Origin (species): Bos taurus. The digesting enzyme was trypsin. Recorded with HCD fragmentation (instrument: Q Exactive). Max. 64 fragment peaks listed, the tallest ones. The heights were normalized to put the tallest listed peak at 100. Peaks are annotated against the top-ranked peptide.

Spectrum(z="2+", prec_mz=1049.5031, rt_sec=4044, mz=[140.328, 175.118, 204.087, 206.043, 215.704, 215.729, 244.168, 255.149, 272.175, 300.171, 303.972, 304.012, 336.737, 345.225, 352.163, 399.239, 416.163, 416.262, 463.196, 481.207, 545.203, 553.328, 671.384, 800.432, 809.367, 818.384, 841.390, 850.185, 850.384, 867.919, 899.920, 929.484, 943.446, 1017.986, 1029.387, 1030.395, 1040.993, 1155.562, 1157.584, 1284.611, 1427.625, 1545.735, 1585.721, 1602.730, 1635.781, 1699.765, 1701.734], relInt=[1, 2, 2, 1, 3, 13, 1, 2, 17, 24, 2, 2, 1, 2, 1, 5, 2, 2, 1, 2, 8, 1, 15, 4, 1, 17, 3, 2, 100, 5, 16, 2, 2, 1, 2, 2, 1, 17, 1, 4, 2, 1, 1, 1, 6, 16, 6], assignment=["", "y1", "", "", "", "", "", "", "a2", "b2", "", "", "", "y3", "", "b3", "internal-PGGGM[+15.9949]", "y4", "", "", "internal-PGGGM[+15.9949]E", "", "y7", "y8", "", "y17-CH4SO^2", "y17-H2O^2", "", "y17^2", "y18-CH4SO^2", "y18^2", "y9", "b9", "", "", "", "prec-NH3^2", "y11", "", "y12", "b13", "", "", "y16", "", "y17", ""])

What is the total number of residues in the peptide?
Peptide length = 20 residues.

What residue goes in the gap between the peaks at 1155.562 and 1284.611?
That is a gap of 129.049, so it matches glutamate (E) (residue mass 129.043).

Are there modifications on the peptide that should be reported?
Yes, this peptide carries oxidation on M8.

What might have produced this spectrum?
WIVPGGGM[+15.9949]EPEEEPGTAAVR
Confidence: almost certain

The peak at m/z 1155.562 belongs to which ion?
m/z 1155.562 is due to y11, that is, the last 11 residues (PEEEPGTAAVR), charge 1+.

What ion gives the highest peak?
Peak at m/z 850.384, assigned y17^2: the last 17 residues (PGGGMEPEEEPGTAAVR), charge 2+.

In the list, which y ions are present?
y1, y3, y4, y7, y8, y9, y11, y12, y16, y17 and y18.